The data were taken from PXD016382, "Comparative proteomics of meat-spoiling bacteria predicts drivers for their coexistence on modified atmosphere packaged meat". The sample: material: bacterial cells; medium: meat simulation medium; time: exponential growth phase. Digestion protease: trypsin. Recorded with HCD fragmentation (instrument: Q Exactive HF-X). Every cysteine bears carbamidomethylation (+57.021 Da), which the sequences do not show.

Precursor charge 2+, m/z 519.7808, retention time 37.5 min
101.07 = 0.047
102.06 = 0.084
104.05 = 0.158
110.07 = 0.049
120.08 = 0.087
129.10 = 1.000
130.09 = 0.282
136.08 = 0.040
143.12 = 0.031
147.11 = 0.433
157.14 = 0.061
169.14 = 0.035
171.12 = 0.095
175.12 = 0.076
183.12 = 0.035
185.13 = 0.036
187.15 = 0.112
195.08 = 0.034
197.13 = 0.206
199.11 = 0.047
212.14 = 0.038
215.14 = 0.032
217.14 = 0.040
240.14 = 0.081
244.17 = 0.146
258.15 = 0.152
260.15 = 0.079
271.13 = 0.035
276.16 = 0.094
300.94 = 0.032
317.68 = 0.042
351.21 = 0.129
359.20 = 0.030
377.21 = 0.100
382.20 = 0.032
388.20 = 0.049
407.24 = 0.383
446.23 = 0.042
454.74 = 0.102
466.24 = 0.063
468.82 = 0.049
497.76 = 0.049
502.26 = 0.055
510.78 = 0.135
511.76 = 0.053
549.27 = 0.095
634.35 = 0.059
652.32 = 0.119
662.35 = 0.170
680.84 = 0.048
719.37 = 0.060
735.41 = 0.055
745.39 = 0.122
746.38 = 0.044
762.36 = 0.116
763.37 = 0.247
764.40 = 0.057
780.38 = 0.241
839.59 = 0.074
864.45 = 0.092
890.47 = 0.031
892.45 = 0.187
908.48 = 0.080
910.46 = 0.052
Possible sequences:
1) MRNFLTEK	98%
Modifications: none
Chemical formula: C45H75N13O13S
Calculated monoisotopic mass: 1037.5328 Da
Error: +13.7 ppm
Bonds covered: 4 of 7
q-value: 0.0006
Protein match: Pyruvate dehydrogenase E1 component subunit alpha (pdhA, A0AAW9K911)
Taxon: Carnobacterium maltaromaticum
Peak assignments: 102.06: imm E, 104.05: imm M, 120.08: imm F, 129.10: y1-18, 130.09: y1-17, 147.11: y1, 258.15: y2-18, 271.13: b2-17, 276.16: y2, 359.20: y3-18, 377.21: y3, 510.78: parent-18^2, 549.27: b4, 662.35: b5, 745.39: b6-18, 746.38: b6-17, 864.45: a7, 892.45: b7